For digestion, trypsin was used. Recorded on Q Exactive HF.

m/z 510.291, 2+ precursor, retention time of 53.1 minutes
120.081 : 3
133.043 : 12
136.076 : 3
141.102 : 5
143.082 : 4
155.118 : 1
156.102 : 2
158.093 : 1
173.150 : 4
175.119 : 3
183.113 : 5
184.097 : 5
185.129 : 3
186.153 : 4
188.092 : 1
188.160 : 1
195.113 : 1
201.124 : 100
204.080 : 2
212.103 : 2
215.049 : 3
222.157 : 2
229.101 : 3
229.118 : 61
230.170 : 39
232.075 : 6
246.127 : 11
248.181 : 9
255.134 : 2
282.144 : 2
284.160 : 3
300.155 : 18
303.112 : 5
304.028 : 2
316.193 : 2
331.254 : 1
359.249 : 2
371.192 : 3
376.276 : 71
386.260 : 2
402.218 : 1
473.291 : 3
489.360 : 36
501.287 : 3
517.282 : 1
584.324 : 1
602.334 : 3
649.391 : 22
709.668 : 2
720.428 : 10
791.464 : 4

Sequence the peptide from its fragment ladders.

The precursor, m/z 510.291 with charge state 2+, has neutral mass 1018.567 Da.

y series | from C-terminus | start H2O + H+ (19.018):
y1 376.276: +357.258 = K(+229.16)
y2 489.360: +113.084 = L/I
y3 649.391: +160.031 = C(+57.02)
y4 720.428: +71.037 = A
y5 791.464: +71.036 = A
MH+ exceeds the last y ion by 228.11, corresponding to a gap, perhaps D + L/I, or E + V, or M + P

b ions in order from the N-terminus, measured from a proton (1.007):
b2 229.118: +228.111 = a gap, perhaps D + L/I, or E + V, or M + P
b3 300.155: +71.037 = A
b4 371.192: +71.037 = A
Difference between MH+ less water and the last b ion: 630.37 = residues left unassigned

Partial sequence: [228.111 Da]AAC[Carbamidomethyl]LK[TMT6plex]. Any L could be I.

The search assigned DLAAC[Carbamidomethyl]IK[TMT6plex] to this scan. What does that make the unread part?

DL accounts for the 228.111 gap (calc. 228.111).
Total: 1018.568 Da calculated, 1018.567 Da from the precursor.

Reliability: 0.98
Annotation:
133.043  C(cam) immonium
143.082  int(AA)
185.129  int(LA)
201.124  a2
204.080  int(AC[Carbamidomethyl]-CO)
229.118  b2
230.170  cleaved tag
232.075  int(AC[Carbamidomethyl])
282.144  b3-H2O
300.155  b3
303.112  int(AAC[Carbamidomethyl])
359.249  y1-NH3
371.192  b4
376.276  y1
489.360  y2
501.287  precursor-H2O^2+
649.391  y3
720.428  y4
791.464  y5